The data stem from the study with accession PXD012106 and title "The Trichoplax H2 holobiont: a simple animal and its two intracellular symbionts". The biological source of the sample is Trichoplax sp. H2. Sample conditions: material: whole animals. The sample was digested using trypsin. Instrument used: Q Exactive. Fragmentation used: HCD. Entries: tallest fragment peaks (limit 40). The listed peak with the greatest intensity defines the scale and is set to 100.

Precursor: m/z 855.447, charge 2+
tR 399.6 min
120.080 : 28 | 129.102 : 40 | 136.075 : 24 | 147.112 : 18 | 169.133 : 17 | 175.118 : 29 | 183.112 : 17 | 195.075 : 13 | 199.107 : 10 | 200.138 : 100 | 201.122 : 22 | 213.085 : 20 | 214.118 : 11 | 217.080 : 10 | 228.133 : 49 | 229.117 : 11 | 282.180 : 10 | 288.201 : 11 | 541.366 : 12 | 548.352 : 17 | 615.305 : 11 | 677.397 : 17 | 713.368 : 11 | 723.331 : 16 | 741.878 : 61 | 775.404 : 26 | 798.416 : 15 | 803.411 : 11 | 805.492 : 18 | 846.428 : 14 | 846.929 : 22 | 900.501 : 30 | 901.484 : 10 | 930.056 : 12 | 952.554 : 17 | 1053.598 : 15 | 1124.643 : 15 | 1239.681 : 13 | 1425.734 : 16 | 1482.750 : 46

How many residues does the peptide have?
Residue count: 15.

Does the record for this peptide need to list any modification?
Nope.

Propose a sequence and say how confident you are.
#1 NLGGEDATFKEFLLR | 99%

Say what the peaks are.
200.14 a2, 741.88 y13 2+, 228.13 b2, 1482.75 y13, 175.12 y1, 120.08 imm F, 846.93 precursor-NH3 2+, 805.49 y6, 677.40 y5, 952.55 y7, 548.35 y4, 1425.73 y12, 798.42 y14 2+, 1053.60 y8, 1124.64 y9, 846.43 precursor-H2O 2+, 1239.68 y10, 713.37 y12 2+, 288.20 y2

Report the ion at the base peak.
m/z 200.138 represents a2, namely the first 2 residues (NL), charge 1+, minus CO.

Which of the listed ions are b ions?
b2.